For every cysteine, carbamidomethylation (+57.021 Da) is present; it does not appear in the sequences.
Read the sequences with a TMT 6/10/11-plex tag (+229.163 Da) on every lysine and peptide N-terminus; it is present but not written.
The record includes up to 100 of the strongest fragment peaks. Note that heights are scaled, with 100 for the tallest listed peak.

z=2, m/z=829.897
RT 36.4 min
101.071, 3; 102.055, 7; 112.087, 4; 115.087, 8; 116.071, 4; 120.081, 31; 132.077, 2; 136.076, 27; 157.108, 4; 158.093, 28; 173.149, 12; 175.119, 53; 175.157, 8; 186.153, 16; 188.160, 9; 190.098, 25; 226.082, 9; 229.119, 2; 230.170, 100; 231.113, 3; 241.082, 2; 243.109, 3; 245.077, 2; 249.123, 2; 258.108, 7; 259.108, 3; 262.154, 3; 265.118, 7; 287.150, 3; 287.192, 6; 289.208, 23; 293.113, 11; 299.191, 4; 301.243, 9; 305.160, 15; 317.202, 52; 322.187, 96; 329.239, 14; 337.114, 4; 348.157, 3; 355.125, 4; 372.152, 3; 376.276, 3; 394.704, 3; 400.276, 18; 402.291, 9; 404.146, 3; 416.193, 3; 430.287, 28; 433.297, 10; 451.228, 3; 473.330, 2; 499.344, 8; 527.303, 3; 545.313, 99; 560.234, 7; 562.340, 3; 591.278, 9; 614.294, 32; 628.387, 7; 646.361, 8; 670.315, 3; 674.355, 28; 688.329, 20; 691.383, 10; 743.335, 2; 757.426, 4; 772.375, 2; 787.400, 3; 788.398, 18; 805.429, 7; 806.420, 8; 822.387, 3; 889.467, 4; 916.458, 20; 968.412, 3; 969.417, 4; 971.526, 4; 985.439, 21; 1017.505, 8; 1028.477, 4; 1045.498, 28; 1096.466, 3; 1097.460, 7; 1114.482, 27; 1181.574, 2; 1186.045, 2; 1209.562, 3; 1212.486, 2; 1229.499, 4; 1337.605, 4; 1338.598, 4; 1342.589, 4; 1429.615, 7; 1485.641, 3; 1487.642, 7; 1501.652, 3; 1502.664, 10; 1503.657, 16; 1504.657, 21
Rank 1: SLDENQEYEFR
Reliability: confident, 99%
Modified residues: only the fixed ones
Monoisotopic mass: 1657.7787 Da
Intensity explained: 70%
Cleavages seen: 10 of 10
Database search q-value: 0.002
From protein: Titin (Ttn, A2ASS6)
Location: 20355-20365
Neutral mass: 1657.779 Da
Order not shown by the fragments: none
Labelled peaks: {"y1": 175.119, "y2": 322.187, "y3": 451.228, "y4": 614.294, "y5": 743.335, "y7": 985.439, "y8": 1114.482, "y9": 1229.499, "y10": 1342.589, "b1": 317.202, "b2": 430.287, "b3": 545.313, "b4": 674.355, "b5": 788.398, "b6": 916.458, "b7": 1045.498, "b9": 1337.605, "y1-H2O": 157.108, "y1-NH3": 158.093, "y2-NH3": 305.160, "y7-NH3": 968.412, "y8-H2O": 1096.466, "y8-NH3": 1097.460, "y9-NH3": 1212.486, "b3-H2O": 527.303, "b7-NH3": 1028.477, "a1": 289.208, "a2": 402.291, "a4": 646.361, "a7": 1017.505, "internal LD": 229.119, "internal NQ": 243.109, "internal DE": 245.077, "internal QE": 258.108, "internal EY-CO": 265.118, "internal EY": 293.113, "internal ENQ": 372.152, "imm(Q)": 101.071, "imm(E)": 102.055, "imm(R-NH3)": 112.087, "imm(F)": 120.081, "imm(Y)": 136.076, "intact tag": 230.170, "y7-NH3 13C": 969.417, "b9 13C": 1338.598}

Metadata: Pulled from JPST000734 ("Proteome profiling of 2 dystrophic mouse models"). Sample: Mus musculus. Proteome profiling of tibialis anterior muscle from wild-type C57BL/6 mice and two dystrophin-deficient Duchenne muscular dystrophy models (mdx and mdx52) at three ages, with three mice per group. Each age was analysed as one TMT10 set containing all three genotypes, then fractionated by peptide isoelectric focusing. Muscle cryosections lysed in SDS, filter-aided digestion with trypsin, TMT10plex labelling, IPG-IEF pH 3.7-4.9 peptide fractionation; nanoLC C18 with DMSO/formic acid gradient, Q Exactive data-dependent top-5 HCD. Sample conditions: strain: C57BL/6 background; material: tibialis anterior muscle; health: mixed: healthy and Duchenne muscular dystrophy models; time: 80 weeks of age; multiplexed genotypes: wild type, mdx, mdx52 (3 mice each); fraction: IEF fraction 16. Proteins were subjected to digestion with trypsin. Recorded with HCD fragmentation (instrument: Q Exactive).